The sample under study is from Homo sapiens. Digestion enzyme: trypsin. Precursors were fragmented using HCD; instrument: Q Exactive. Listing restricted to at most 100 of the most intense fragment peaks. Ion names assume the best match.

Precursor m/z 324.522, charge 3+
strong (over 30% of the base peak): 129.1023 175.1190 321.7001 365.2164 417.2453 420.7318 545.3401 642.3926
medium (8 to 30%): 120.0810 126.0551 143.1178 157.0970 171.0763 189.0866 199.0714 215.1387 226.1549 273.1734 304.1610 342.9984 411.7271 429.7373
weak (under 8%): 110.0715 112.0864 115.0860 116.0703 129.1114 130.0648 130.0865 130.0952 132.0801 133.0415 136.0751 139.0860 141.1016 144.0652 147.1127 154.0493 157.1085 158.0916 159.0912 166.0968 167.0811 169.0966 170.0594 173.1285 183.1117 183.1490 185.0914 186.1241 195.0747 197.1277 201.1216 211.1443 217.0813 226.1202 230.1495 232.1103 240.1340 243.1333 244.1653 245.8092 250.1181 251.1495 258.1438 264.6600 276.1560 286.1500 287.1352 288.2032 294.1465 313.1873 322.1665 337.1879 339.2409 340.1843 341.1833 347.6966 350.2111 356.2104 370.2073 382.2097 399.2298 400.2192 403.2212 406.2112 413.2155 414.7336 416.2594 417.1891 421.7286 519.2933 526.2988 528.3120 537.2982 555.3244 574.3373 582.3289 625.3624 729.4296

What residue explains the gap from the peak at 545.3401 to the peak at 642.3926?
The step is 97.0525; proline (P) has residue mass 97.0528 and matches it.

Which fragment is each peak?
ion	m/z
y1	175.1190
y2	304.1610
y3	417.2453
y4	545.3401
y4++	273.1734
y5	642.3926
y5++	321.7001
y6	729.4296
y6++	365.2164
y7++	429.7373
b2	243.1333
y1-H2O	157.1085
y1-NH3	158.0916
y2-H2O	286.1500
y2-NH3	287.1352
y3-NH3	400.2192
y4-NH3	528.3120
y4-NH3++	264.6600
y5-NH3	625.3624
y5-NH3++	313.1873
y6-H2O++	356.2104
y7-H2O++	420.7318
b5-H2O	537.2982
a2	215.1387
int SP-CO	157.0970
int SP-H2O	167.0811
int SP	185.0914
int ES-CO	189.0866
int ES-H2O	199.0714
int ES	217.0813
int PK	226.1549
int PKL	339.2409
imm(R-NH3)	112.0864

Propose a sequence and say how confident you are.
IESPKLER - near certain, 99%